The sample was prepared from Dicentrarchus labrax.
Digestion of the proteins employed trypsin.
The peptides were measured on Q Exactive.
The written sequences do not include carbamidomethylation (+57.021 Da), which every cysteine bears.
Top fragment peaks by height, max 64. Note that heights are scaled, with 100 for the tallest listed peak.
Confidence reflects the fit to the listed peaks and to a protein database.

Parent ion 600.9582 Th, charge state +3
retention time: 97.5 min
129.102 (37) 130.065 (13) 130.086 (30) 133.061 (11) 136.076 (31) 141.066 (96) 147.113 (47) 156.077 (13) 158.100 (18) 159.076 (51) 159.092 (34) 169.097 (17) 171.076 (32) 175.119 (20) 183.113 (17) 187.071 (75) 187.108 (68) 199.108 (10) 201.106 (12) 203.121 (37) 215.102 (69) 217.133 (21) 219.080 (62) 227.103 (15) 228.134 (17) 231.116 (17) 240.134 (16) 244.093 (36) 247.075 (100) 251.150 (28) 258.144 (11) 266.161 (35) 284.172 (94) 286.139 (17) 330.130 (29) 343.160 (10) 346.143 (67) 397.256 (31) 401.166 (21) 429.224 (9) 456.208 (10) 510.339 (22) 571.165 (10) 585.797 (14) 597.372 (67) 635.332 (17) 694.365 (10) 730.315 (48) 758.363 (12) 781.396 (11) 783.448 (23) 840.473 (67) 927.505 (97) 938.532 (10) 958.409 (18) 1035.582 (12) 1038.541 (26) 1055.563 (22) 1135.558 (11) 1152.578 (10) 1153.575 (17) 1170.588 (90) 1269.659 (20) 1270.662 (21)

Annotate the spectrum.
int DM = 247.075, y8 = 927.505, y2 = 284.172, y10 = 1170.588, b2 = 187.071, int DV = 215.102, int DV-CO = 187.108, y5 = 597.372, int VDM = 346.143, y7 = 840.473, int DM-CO = 219.080, a2 = 159.076, y1 = 147.113, y1-H2O = 129.102, int MV-CO = 203.121, int DQ = 244.093, y2-H2O = 266.161, immonium W = 159.092, y3 = 397.256, y1-NH3 = 130.086, int DVD = 330.130, int LH = 251.150, y9-NH3 = 1038.541, y6 = 783.448, y4 = 510.339, y9 = 1055.563, b4 = 401.166, y11 13C = 1270.662, y11 = 1269.659, b3 = 286.139, int MV = 231.116, y11²⁺ = 635.332, y10²⁺ = 585.797, y13²⁺ = 758.363, a3 = 258.144, y10-H2O = 1152.578, int VDQ = 343.160

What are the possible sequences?
ADVDMVDQSGWSLLHK (confident)

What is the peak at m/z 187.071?
m/z 187.071 is assigned as b2, that is, the first 2 residues (AD), charge 1+.

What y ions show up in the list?
y1, y2, y3, y4, y5, y6, y7, y8, y9, y10, y11 and y13.